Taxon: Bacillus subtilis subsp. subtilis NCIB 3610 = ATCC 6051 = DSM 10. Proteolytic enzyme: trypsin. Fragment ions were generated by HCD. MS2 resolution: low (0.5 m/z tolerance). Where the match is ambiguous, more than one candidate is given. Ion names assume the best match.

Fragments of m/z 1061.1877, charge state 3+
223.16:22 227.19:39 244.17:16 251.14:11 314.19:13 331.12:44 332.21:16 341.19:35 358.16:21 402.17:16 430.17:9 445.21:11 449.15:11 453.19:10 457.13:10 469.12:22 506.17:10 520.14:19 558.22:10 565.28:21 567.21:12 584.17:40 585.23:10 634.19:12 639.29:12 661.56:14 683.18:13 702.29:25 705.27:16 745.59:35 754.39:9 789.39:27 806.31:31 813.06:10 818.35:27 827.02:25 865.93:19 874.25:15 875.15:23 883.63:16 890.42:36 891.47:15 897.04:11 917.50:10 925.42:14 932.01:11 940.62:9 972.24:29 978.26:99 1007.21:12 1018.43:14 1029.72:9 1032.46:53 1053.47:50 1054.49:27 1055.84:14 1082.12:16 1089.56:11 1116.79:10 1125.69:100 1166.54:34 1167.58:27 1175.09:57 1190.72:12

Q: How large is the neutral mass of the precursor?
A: 3180.541 Da; that is (m/z − 1.00728) times 3.

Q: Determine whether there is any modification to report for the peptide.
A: Negative.

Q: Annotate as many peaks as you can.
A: 244.17 y2, 457.13 y4, 558.22 y5, 702.29 y7, 789.39 y8, 890.42 y9, 1053.47 y10, 1166.54 y11, 932.01 y17²⁺, 1032.46 y19²⁺, 1175.09 y22²⁺, 251.14 b2, 449.15 a4, 806.31 y15²⁺ or a7, 891.47 y9+i, 1054.49 y10+i, 1167.58 y11+i

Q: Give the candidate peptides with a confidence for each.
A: YSPENQDVSVSLDHPAYIIYTSGSTGRPK
Confidence: secure

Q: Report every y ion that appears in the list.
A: y2, y4, y5, y7, y8, y9, y10, y11, y17, y19 and y22.

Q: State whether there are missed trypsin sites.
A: No.

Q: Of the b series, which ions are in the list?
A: b2.

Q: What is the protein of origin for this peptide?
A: Dimodular nonribosomal peptide synthase (dhbF, P45745), residues 592 to 620.